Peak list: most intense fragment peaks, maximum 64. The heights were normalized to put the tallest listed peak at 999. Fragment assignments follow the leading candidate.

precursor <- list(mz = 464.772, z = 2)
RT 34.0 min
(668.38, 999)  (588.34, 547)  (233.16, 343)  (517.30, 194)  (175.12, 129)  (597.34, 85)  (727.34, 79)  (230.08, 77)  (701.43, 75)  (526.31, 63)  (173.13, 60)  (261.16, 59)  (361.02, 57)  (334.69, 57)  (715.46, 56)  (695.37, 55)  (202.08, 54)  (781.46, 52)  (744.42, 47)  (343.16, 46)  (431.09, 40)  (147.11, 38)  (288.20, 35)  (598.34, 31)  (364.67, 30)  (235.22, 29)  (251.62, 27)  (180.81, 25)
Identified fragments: 175.12 = y1, 233.16 = a2, 261.16 = b2, 288.20 = y2, 334.69 = y6^2, 526.31 = y4, 597.34 = y5, 668.38 = y6, 781.46 = y7
Possible sequences:
1. FIAATHLR (secure)
Modified residues: none
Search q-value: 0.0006
Measured neutral mass: 927.529 Da

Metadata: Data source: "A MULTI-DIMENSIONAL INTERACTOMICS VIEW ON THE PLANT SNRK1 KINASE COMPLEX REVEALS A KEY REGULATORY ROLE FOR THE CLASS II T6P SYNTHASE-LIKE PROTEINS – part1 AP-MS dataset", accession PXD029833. Sample source (organism): Arabidopsis thaliana. The proteins had been digested by trypsin.